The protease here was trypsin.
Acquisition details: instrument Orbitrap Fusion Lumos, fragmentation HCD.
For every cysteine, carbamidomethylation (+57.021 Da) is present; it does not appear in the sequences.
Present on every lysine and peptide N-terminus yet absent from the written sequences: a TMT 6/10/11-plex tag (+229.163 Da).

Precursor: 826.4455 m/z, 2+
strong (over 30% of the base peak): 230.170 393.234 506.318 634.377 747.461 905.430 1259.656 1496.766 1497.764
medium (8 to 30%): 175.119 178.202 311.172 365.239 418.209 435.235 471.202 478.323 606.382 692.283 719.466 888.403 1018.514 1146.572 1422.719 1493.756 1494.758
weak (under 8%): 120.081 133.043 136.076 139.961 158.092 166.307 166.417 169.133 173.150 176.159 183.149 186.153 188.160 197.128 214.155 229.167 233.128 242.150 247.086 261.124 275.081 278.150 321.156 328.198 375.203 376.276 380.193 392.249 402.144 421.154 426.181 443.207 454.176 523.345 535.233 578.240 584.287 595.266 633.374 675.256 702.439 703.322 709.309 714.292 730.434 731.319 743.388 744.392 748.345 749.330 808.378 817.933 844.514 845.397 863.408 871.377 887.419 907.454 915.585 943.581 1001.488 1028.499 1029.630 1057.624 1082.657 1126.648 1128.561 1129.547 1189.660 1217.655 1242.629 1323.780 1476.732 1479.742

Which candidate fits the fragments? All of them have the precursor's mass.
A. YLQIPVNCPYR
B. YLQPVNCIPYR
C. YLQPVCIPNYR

Candidate A.

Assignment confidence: very high, 99%
Peak identities: 634.377 [b3] | 905.430 [y7] | 230.170 [cleaved tag] | 747.461 [b4] | 1259.656 [y10] | 393.234 [b1] | 506.318 [b2] | 1146.572 [y9] | 1018.514 [y8] | 418.209 [y3-17] | 365.239 [a1] | 888.403 [y7-17] | 606.382 [a3] | 435.235 [y3] | 719.466 [a4] | 175.119 [y1] | 471.202 [internal-PVNC] | 692.283 [y5-17] | 311.172 [internal-PVN] | 478.323 [a2] | 578.240 [y4-17] | 817.933 [p-17^2+] | 1129.547 [y9-17] | 943.581 [b6] | 1057.624 [b7] | 595.266 [y4] | 709.309 [y5] | 321.156 [y2-17] | 233.128 [internal-PY-28] | 261.124 [internal-PY] | 197.128 [internal-PV] | 136.076 [immonium Y] | 242.150 [internal-LQ] | 169.133 [internal-PV-28] | 808.378 [y6] | 1217.655 [b8] | 275.081 [internal-NC] | 421.154 [internal-CPY] | 1001.488 [y8-17] | 731.319 [internal-PVNCPY] | 158.092 [y1-17] | 844.514 [b5] | 915.585 [a6] | 1189.660 [a8] | 1242.629 [y10-17] | 133.043 [immonium C(cam)] | 214.155 [internal-LQ-28] | 1029.630 [a7] | 247.086 [internal-NC-28] | 730.434 [b4-17]